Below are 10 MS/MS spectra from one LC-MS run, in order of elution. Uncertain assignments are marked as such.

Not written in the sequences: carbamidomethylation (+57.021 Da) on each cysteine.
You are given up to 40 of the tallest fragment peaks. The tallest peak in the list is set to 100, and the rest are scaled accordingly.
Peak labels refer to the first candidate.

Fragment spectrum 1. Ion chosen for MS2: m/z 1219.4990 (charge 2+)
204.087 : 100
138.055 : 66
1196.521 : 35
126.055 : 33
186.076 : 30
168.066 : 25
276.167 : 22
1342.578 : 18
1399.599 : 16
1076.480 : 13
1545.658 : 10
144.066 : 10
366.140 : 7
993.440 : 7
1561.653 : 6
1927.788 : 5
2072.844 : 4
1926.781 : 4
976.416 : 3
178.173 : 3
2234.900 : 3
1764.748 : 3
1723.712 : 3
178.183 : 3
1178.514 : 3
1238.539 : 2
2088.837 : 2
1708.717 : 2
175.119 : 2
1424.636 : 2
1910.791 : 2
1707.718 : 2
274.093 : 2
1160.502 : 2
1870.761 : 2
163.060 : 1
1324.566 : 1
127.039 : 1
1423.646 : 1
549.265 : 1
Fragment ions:
138.055 oxonium HexNAc fragment
144.066 oxonium HexNAc fragment
168.066 oxonium HexNAc-2H2O
175.119 y1
186.076 oxonium HexNAc-H2O
204.087 oxonium HexNAc
276.167 y2
366.140 oxonium HexHexNAc
549.265 y5
993.440 Y0
1196.521 Y1
1342.578 Y1+Fuc
1399.599 Y2
1545.658 Y2+Fuc
1561.653 Y3
1723.712 Y4
Match: GICN(HexNAc4Hex3Fuc1)ASDTR - 90%
Precursor error: +6.2 ppm | Backbone bonds with an ion: 3 of 8

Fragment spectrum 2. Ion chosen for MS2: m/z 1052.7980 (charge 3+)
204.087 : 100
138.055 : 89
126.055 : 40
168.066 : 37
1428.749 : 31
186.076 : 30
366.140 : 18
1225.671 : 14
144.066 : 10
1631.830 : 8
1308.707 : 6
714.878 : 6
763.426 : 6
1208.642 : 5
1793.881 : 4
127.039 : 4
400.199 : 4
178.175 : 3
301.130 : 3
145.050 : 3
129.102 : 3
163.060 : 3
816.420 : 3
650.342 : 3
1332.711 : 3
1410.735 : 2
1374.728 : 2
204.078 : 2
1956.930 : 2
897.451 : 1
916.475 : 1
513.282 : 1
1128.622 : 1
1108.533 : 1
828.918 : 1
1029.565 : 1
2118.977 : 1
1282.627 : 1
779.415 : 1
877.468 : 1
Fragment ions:
129.102 y1-18
138.055 oxonium HexNAc fragment
144.066 oxonium HexNAc fragment
168.066 oxonium HexNAc-2H2O
186.076 oxonium HexNAc-H2O
204.087 oxonium HexNAc
301.130 b2
366.140 oxonium HexHexNAc
400.199 b3
513.282 b4
650.342 b5
714.878 Y1^2+
763.426 b6
816.420 Y2^2+
877.468 b7
897.451 Y3^2+
1225.671 Y0
1428.749 Y1
1631.830 Y2
1793.881 Y3
Match: YHVLHINTTK with an N-glycan of about 1931 Da, composition not settled - 90%

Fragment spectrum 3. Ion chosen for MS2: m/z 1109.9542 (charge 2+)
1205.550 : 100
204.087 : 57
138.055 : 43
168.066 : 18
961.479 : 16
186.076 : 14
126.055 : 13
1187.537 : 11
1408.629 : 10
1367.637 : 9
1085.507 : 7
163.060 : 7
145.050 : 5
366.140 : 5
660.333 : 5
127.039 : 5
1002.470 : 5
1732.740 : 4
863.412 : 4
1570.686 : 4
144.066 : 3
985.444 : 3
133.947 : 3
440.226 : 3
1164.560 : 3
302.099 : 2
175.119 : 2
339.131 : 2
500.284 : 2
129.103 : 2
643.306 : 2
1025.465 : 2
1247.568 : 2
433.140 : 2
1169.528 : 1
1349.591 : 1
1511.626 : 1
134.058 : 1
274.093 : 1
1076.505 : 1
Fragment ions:
138.055 oxonium HexNAc fragment
144.066 oxonium HexNAc fragment
168.066 oxonium HexNAc-2H2O
175.119 y1
186.076 oxonium HexNAc-H2O
204.087 oxonium HexNAc
302.099 b3
366.140 oxonium HexHexNAc
433.140 b4
440.226 y4-17
1002.470 Y0
1205.550 Y1
1408.629 Y2
1570.686 Y3
1732.740 Y4
Match: EDGMLPAN(HexNAc2Hex5)R - 90%
Precursor error: +4.9 ppm | Backbone bonds with an ion: 3 of 8

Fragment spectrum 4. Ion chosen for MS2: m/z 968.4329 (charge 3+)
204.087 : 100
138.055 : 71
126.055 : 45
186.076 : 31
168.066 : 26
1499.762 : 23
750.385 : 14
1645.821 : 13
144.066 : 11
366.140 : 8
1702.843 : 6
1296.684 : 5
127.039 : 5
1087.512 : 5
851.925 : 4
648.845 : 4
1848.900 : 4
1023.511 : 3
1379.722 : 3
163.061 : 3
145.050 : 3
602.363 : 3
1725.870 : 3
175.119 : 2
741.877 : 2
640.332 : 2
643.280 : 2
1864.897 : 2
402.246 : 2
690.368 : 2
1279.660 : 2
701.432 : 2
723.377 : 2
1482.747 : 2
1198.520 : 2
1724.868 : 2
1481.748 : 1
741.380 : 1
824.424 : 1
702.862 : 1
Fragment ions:
138.055 oxonium HexNAc fragment
144.066 oxonium HexNAc fragment
168.066 oxonium HexNAc-2H2O
175.119 y1
186.076 oxonium HexNAc-H2O
204.087 oxonium HexNAc
366.140 oxonium HexHexNAc
402.246 y3
602.363 y5
648.845 Y0^2+
701.432 y6
750.385 Y1^2+
851.925 Y2^2+
1296.684 Y0
1499.762 Y1
1645.821 Y1+Fuc
1702.843 Y2
1848.900 Y2+Fuc
1864.897 Y3
Match: WTGHN(HexNAc4Hex4Fuc1)VTVVQR - 90%
Precursor error: +5.8 ppm | Backbone bonds with an ion: 4 of 10

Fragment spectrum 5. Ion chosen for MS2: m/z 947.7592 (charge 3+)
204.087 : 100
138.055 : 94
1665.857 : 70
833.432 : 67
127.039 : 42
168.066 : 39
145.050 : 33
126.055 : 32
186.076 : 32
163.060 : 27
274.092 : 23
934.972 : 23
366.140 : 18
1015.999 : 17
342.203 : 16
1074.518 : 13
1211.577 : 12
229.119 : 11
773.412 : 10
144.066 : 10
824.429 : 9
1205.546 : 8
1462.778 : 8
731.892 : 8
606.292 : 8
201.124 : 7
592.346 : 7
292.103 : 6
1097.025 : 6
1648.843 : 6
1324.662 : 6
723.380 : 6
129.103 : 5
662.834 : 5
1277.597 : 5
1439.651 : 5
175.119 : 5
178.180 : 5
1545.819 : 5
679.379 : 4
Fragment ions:
138.055 oxonium HexNAc fragment
144.066 oxonium HexNAc fragment
168.066 oxonium HexNAc-2H2O
175.119 y1
186.076 oxonium HexNAc-H2O
201.124 a2
204.087 oxonium HexNAc
229.119 b2
342.203 b3
366.140 oxonium HexHexNAc
592.346 b5
679.379 b6
731.892 Y0^2+
833.432 Y1^2+
934.972 Y2^2+
1015.999 Y3^2+
1097.025 Y4^2+
1462.778 Y0
1665.857 Y1
Match: DIILHSTGHNISR, glycosylated (about 1378 Da of glycan, composition uncertain) - 90%

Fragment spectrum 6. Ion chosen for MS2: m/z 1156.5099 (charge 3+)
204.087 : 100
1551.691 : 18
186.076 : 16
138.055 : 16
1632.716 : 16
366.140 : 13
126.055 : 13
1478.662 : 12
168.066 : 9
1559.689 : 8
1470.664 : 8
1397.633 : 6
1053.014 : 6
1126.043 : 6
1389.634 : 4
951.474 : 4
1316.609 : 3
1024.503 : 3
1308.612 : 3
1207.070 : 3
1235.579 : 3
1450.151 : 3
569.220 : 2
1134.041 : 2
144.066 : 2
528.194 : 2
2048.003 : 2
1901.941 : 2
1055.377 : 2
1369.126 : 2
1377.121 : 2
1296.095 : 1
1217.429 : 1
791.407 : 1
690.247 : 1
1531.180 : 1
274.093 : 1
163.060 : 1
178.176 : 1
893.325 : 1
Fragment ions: no ion series assigned
Match: no peptide assigned

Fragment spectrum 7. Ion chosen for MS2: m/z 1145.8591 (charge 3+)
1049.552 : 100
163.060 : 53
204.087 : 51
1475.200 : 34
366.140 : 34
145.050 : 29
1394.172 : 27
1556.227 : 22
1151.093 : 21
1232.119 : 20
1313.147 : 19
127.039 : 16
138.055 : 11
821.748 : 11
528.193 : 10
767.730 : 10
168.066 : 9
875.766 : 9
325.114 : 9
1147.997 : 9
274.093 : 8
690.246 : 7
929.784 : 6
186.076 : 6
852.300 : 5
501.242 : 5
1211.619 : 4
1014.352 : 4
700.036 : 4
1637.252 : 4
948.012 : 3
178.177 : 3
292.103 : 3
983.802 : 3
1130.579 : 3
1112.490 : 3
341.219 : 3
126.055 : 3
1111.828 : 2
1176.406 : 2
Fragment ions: no ion series assigned
Match: unassigned

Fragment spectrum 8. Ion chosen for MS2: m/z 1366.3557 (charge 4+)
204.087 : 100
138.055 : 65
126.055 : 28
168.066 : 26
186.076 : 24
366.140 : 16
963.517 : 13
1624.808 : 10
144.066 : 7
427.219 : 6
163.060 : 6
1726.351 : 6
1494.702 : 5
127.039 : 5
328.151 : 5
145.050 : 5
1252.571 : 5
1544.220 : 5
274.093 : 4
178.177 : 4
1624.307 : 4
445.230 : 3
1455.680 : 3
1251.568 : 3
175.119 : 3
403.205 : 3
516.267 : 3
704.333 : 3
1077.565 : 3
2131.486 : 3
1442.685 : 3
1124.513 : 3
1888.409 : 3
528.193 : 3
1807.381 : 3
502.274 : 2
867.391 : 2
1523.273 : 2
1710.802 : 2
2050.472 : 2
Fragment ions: no ion series assigned
Match: not identified

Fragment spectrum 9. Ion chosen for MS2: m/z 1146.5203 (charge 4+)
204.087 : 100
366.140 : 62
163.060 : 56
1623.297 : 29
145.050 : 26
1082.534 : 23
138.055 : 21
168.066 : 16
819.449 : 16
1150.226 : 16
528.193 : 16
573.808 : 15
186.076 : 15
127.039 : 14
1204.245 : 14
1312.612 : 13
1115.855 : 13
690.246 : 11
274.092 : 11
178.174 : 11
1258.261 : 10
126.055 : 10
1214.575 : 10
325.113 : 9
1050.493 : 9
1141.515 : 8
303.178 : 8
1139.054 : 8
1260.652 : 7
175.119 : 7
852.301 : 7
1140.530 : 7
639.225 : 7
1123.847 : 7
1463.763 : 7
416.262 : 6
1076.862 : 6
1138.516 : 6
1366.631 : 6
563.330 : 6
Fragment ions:
138.055 oxonium HexNAc fragment
168.066 oxonium HexNAc-2H2O
175.119 y1
186.076 oxonium HexNAc-H2O
204.087 oxonium HexNAc
303.178 y2
366.140 oxonium HexHexNAc
416.262 y3
528.193 oxonium Hex2HexNAc
563.330 y4
573.808 y9^2+
819.449 y6
1082.534 Y1^3+
1150.226 Y2^3+
1204.245 Y3^3+
1258.261 Y4^3+
1260.652 y10
1623.297 Y1^2+
Match: VMHGGANITGFQIVNNENPMVQQFIQR with an N-glycan of about 1541 Da, composition not settled - 90%

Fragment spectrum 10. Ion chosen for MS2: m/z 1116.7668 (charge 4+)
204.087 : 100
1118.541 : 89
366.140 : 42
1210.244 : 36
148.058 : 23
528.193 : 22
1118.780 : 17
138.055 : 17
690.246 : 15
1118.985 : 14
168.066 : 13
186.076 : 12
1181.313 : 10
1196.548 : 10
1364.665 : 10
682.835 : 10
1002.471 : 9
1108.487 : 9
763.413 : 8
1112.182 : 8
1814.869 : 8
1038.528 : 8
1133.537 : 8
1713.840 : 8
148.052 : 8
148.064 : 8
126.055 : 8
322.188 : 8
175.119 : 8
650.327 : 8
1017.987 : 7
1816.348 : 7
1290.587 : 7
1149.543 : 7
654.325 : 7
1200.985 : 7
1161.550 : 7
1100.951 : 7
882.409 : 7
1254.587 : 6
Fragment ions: no ion series assigned
Match: no confident match

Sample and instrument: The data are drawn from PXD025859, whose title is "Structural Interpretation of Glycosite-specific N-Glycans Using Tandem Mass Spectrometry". For digestion, trypsin was used. Fragmentation: HCD; instrument: Orbitrap Fusion Lumos.